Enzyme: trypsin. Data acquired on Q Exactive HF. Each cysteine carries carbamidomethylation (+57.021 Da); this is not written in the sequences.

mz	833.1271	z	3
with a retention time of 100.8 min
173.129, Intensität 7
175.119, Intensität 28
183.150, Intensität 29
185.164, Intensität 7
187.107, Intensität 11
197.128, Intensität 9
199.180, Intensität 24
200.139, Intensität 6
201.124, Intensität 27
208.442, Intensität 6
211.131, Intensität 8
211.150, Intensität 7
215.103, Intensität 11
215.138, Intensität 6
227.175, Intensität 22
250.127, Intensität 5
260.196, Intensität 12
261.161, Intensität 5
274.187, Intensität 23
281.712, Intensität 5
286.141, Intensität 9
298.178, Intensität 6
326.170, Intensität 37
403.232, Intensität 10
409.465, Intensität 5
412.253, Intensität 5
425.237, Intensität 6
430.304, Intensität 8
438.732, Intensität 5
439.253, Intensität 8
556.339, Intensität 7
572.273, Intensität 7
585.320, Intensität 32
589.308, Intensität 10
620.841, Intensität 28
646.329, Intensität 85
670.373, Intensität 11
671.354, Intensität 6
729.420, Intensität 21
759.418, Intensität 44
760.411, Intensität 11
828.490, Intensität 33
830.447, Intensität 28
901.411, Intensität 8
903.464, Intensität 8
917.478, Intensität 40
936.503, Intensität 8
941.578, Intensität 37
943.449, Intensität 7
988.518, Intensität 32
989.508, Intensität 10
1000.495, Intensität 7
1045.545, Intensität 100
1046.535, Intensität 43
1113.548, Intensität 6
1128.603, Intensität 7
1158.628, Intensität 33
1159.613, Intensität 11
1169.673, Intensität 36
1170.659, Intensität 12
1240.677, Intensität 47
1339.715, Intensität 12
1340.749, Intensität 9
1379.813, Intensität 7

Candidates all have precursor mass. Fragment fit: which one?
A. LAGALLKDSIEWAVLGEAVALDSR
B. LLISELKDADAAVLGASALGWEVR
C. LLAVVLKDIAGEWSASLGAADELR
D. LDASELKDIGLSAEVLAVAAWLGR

Selected: B, LLISELKDADAAVLGASALGWEVR.

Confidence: 99%
Peak annotations: 173.129 internal-IS-CO; 175.119 y1; 199.180 a2; 201.124 internal-IS; 227.175 b2; 274.187 y2; 403.232 y3; 556.339 b5; 572.273 y4-NH3; 585.320 b11++; 589.308 y4; 620.841 b12++; 646.329 y5; 670.373 b13++; 759.418 y6; 830.447 y7; 917.478 y8; 988.518 y9; 1045.545 y10; 1158.628 y11; 1240.677 b12